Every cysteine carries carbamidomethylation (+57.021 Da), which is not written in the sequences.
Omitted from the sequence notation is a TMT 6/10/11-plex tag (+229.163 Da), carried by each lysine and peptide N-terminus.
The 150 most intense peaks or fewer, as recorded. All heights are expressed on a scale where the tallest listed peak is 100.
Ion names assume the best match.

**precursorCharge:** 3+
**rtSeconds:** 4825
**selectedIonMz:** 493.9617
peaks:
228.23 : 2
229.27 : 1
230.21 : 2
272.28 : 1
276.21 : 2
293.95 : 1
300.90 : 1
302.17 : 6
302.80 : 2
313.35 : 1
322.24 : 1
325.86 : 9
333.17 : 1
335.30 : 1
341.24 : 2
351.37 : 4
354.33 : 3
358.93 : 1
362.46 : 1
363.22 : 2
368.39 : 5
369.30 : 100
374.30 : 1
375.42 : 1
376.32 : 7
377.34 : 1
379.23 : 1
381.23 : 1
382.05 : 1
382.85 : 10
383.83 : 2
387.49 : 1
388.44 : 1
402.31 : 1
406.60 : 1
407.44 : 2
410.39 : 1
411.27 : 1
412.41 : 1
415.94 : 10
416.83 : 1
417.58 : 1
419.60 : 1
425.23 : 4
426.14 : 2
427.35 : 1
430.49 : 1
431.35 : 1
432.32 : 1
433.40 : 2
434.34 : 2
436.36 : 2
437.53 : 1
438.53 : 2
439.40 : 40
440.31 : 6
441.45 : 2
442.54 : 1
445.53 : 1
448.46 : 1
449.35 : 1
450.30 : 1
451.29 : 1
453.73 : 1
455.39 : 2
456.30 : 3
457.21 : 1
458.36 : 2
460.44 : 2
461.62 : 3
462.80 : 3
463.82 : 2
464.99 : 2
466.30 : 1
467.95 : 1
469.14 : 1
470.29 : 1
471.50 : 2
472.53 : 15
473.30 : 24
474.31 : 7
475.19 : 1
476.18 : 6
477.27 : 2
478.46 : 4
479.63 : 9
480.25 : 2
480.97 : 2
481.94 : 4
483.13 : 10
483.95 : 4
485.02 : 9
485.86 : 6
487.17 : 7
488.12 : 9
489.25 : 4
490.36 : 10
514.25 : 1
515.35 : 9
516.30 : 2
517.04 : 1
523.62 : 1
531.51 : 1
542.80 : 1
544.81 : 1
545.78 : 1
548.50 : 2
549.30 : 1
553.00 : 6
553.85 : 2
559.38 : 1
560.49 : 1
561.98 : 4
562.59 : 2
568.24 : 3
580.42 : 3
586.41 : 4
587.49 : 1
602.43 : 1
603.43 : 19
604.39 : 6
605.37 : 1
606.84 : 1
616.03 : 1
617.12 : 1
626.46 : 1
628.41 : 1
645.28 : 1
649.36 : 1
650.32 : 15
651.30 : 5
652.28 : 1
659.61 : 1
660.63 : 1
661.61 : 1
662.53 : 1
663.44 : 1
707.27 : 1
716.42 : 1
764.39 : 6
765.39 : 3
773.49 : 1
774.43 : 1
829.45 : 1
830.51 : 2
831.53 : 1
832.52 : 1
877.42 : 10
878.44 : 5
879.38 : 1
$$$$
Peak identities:
y1 +K	376.32
y5	830.51
y5++	415.94
y6++ +L	472.53
b3 +M(ox)CL	650.32
b3++	325.86
b5++ +DI	439.40
precursor-H2O+++	488.12
y1 iso1	377.34
b3 iso1	651.30
y5 iso1	831.53
Candidates:
1. M(ox)CLDILLK (good)
Chemical formula: C60[13C]8H120N12[15N]2O17S2
Calculated monoisotopic mass: 1478.8606 Da
Precursor error: +1.8 ppm
Matched intensity: 20%
Cleavages seen: 4 of 7
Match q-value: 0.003
Protein's organism: Homo sapiens
Precursor neutral mass: 1478.863 Da
Stretches of unproven order: M1-C2, D4-I5

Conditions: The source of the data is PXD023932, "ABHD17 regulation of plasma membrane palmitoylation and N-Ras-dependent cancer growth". This one is from Homo sapiens. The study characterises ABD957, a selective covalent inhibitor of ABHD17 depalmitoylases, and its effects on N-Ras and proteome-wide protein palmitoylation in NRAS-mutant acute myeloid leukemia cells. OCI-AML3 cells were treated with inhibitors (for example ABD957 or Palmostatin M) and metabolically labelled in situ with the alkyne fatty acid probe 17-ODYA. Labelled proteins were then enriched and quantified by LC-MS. Sample conditions: strain: OCI-AML3; material: cells. Digestion enzyme: trypsin. Ions fragmented via CID. Fragment masses are of low resolution, good to about 0.5 m/z.